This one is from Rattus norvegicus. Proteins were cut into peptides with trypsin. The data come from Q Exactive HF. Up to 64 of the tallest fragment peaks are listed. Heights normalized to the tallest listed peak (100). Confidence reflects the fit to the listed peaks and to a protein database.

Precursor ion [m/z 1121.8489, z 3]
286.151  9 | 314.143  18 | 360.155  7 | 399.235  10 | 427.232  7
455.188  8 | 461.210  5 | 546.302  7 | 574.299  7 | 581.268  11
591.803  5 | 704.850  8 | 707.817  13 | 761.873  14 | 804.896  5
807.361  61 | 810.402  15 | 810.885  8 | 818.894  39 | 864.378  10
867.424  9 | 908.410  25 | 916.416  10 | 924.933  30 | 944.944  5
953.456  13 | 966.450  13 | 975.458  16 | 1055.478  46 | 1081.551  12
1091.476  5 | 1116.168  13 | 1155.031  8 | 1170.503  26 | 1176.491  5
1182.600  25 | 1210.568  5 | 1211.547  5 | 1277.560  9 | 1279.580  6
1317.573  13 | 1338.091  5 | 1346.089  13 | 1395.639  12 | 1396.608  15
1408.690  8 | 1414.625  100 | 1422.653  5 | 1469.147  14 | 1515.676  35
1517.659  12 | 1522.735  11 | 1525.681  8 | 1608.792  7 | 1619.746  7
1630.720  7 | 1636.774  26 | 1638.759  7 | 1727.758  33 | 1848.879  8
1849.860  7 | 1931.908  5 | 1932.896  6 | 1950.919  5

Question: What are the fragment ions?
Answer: 1414.63 y11 | 807.36 y6 | 1055.48 y8 | 818.89 b16^2 | 1515.68 y12 | 1727.76 y14 | 924.93 b18^2 | 1636.77 b16 | 1170.50 y9 | 1182.60 b12 | 908.41 y7 | 314.14 b5 | 975.46 b19^2 | 1396.61 y11-18 | 1469.15 y24^2 | 761.87 b15^2 | 1317.57 y10 | 707.82 y11^2 | 966.45 b19-18^2 | 1116.17 prec-17^3 | 1346.09 y22^2 | 1081.55 b11 | 581.27 y4 | 1522.74 b15 | 864.38 y14^2 | 916.42 b18-17^2 | 399.24 a6 | 1277.56 y21^2 | 286.15 y2-18 | 867.42 b17^2 | 455.19 int. PENN | 1525.68 y25^2 | 1408.69 b14 | 1848.88 b18 | 1155.03 b22^2 | 704.85 b14^2 | 427.23 b6 | 1630.72 y13 | 1608.79 a16 | 360.16 int. PFD | 574.30 b7 | 1619.75 b16-17 | 546.30 a7 | 1932.90 b19-17 | 1091.48 y18^2 | 591.80 b12^2 | 1931.91 b19-18

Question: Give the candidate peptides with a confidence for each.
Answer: GAGGALFVHRDTPENNPDTPFDFTPENYER
Certainty: 99%

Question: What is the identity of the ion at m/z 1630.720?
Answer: The m/z 1630.720 peak is y13, meaning the last 13 residues (DTPFDFTPENYER), charge 1+.

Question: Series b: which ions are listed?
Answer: b5, b6, b7, b11, b12, b14, b15, b16, b17, b18, b19 and b22.

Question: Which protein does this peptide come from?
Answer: NADH dehydrogenase [ubiquinone] flavoprotein 2, mitochondrial (Ndufv2, P19234), residues 32 to 61.

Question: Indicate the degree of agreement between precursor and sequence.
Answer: Against the calculated m/z of 1121.8482, the error is +0.6 ppm.